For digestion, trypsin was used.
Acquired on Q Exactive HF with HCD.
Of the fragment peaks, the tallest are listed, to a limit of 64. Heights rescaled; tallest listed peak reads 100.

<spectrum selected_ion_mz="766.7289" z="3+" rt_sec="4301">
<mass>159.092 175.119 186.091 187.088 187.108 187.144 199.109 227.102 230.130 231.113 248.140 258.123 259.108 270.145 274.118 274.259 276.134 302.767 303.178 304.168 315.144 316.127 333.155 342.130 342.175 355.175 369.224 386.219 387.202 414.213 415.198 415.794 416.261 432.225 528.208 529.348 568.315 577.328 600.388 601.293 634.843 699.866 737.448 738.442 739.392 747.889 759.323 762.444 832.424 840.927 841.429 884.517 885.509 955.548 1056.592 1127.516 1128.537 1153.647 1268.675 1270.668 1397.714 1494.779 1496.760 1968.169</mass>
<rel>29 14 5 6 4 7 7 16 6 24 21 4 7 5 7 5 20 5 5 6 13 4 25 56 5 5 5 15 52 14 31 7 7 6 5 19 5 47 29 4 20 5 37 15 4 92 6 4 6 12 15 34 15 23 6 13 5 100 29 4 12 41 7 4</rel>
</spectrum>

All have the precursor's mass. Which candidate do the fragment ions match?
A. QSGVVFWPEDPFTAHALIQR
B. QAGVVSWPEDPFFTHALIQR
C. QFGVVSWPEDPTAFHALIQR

It is C, QFGVVSWPEDPTAFHALIQR.

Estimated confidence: 99%
Peak assignments:
175.119  y1
303.178  y2
416.261  y3
529.348  y4
600.388  y5
737.448  y6
369.224  y6++
884.517  y7
955.548  y8
1056.592  y9
1153.647  y10
577.328  y10++
1268.675  y11
634.843  y11++
1397.714  y12
1494.779  y13
747.889  y13++
840.927  y14++
276.134  b2
333.155  b3
432.225  b4
568.315  y10-H2O++
832.424  y14-NH3++
258.123  b2-H2O
259.108  b2-NH3
315.144  b3-H2O
316.127  b3-NH3
414.213  b4-H2O
415.198  b4-NH3
601.293  b6-NH3
1127.516  b10-H2O
248.140  a2
187.108  int(VS)
199.109  int(PT)
227.102  int(PE)
270.145  int(PTA)
274.118  int(SW)
304.168  int(FGV)
342.130  int(PED)
528.208  int(WPED)
159.092  immonium W
841.429  y14++ iso1